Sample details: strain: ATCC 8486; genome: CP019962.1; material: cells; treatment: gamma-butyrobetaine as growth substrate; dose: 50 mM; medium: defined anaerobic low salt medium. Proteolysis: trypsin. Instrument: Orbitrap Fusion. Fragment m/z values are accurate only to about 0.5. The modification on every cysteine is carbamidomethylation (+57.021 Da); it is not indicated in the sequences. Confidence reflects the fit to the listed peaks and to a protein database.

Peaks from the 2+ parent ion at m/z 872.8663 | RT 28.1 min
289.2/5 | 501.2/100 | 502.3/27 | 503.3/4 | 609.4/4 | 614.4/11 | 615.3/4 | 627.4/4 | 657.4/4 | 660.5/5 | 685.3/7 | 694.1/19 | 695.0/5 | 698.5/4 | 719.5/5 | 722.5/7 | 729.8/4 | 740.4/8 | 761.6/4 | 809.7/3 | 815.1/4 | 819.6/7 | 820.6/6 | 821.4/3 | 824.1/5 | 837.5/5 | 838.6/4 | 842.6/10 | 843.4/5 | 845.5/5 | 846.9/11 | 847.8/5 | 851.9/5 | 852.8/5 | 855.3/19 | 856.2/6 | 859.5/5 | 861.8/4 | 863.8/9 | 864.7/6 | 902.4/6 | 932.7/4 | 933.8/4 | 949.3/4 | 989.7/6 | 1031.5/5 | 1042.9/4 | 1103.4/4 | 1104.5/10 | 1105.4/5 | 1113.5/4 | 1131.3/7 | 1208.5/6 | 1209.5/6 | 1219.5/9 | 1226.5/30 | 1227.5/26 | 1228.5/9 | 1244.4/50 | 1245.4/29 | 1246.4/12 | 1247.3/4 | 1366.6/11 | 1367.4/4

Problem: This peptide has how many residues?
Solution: 17 residues in total.

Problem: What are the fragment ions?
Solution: 501.2 = y5+ | 1244.4 = b12+ | 1226.5 = b12-H2O+ | 1245.4 = b12+ isotope | 502.3 = y5+ isotope | 1227.5 = b12-H2O+ isotope | 614.4 = y6+ | 1366.6 = y13+ | 1104.5 = y11+ | 863.8 = prec-H2O++ | 1219.5 = y12+ | 1131.3 = b11+ | 685.3 = y7+ | 902.4 = y9+ | 1105.4 = y11+ isotope | 719.5 = y14++ | 289.2 = y3+ | 845.5 = y8+ | 1113.5 = b11-H2O+ | 615.3 = y6+ isotope | 1103.4 = a11+

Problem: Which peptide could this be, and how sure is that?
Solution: GSYAFDDSGCALPDGGR
Estimated confidence: 99%
Other possibilities: none in contention

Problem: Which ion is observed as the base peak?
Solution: Peak at m/z 501.2, assigned y5+: the last 5 residues (PDGGR), charge 1+.

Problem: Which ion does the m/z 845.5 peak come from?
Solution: mz=845.5; ion=y8+; description=the last 8 residues (CALPDGGR), charge 1+